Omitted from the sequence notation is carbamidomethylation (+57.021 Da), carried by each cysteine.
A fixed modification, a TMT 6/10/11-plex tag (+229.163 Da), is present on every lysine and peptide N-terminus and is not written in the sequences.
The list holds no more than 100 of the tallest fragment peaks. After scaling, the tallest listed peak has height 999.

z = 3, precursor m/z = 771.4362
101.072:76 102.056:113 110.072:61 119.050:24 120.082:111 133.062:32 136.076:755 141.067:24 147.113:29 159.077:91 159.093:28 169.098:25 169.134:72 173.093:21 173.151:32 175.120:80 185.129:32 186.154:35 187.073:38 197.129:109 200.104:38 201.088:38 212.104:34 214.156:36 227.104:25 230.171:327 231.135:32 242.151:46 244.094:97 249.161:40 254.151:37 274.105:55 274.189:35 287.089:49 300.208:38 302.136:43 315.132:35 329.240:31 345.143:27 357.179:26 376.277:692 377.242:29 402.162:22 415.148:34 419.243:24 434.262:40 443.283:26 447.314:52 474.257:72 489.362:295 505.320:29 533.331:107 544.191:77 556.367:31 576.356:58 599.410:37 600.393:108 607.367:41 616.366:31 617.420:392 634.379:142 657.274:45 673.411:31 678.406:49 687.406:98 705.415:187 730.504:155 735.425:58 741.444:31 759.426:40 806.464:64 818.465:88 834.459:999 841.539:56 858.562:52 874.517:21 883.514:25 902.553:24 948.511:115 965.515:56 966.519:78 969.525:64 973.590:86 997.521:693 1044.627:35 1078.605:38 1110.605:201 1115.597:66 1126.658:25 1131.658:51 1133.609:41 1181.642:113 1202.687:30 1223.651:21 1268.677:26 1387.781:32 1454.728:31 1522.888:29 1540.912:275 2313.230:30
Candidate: FGVTAEYLASADQIQIK
Probability correct: 0.99
Runners-up: n/a
Formula: C100[13C]8H172N22[15N]2O31; Calculated monoisotopic mass: 2311.2829 Da; Intensity explained: 73%; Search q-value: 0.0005; Neutral mass: 2311.287 Da
What each peak is:
- 834.459: b6
- 136.076: Y immonium
- 997.521: b7
- 376.277: y1
- 617.420: y3
- 230.171: whole tag
- 489.362: y2
- 1110.605: b8
- 705.415: b5
- 730.504: y4
- 634.379: b4
- 102.056: E immonium
- 1181.642: b9
- 120.082: F immonium
- 600.393: y3-NH3
- 533.331: b3
- 687.406: b5-H2O
- 244.094: int DQ
- 159.077: int AS
- 973.590: y6
- 101.072: Q immonium
- 969.525: a7
- 806.464: a6
- 841.539: y5-NH3
- 274.105: int SAD
- 858.562: y5
- 1131.658: y8
- 242.151: int QI
- 302.136: int TAE
- 434.262: b2
- 201.088: int AE
- 187.073: int AD
- 599.410: y3-H2O
- 214.156: int QI-CO
- 1044.627: y7
- 315.132: int ADQ
- 185.129: int LA
- 616.366: b4-H2O
- 1454.728: b12
- 1202.687: y9
- 377.242: b1
- 345.143: int ASAD
- 1268.677: b10
- 357.179: int DQI
- 141.067: int AS-H2O
- 402.162: int SADQ
- 173.093: int TA

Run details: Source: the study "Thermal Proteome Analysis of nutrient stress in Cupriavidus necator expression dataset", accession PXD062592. This sample is of Cupriavidus necator H16 origin. The sample: strain: H16; material: cells. The digesting enzyme was trypsin. The peptides were measured on Q Exactive. Where isotope peaks gave a fragment's charge, it was converted to its singly charged m/z.